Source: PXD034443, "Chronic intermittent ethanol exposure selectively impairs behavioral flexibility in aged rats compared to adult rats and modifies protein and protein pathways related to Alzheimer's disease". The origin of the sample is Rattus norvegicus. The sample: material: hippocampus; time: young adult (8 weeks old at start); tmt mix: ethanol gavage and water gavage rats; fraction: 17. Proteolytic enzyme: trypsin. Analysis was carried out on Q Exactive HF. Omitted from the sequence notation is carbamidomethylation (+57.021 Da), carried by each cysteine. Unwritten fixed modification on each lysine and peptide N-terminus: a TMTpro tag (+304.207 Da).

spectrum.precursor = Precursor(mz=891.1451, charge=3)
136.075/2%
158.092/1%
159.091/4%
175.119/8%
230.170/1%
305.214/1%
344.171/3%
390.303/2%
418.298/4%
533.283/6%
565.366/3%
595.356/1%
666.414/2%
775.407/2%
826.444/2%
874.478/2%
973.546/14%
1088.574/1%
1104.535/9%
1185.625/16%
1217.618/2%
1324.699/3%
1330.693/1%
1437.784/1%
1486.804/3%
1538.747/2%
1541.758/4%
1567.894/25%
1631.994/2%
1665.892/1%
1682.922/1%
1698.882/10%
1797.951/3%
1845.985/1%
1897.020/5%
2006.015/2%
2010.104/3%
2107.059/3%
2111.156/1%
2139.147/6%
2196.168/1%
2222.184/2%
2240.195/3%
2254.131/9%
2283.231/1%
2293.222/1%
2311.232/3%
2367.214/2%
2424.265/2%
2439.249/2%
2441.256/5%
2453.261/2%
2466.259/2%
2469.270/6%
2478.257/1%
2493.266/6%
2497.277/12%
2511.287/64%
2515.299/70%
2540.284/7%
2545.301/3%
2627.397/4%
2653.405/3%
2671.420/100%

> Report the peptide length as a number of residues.
Its length is 19 residues.

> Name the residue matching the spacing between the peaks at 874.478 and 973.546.
Peak-to-peak difference 99.068; matches valine (V), residue mass 99.068.

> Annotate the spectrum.
175.12 y(1), 533.28 y(4), 775.41 y(6), 874.48 y(7), 973.55 y(8), 1088.57 y(9), 1185.63 y(10), 1567.89 y(13), 1682.92 y(14), 1845.99 y(15), 2006.02 y(16), 2107.06 y(17), 2254.13 y(18), 418.30 b(1), 565.37 b(2), 666.41 b(3), 826.44 b(4), 1104.54 b(6), 1217.62 b(7), 1330.69 b(8), 1486.80 b(9), 1698.88 b(11), 1797.95 b(12), 1897.02 b(13), 2010.10 b(14), 2139.15 b(15), 2240.20 b(16), 2311.23 b(17), 158.09 y(1)-NH3, 344.17 y(2)-NH3, 1324.70 y(11)-NH3, 1437.78 y(12)-NH3, 1665.89 y(14)-NH3, 2222.18 b(16)-H2O, 2293.22 b(17)-H2O, 390.30 a(1), 2111.16 a(15), 2283.23 a(17), 2671.42 precursor, 136.08 imm Y, 159.09 imm W, 305.21 intact tag

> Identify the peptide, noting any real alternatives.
{"LFTCYDLLRPDVVLETAWR": "secure"}

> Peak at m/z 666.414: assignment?
At m/z 666.414 the ion is b(3), which denotes the first 3 residues (LFT), charge 1+.

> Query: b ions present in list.
b1, b2, b3, b4, b6, b7, b8, b9, b11, b12, b13, b14, b15, b16 and b17.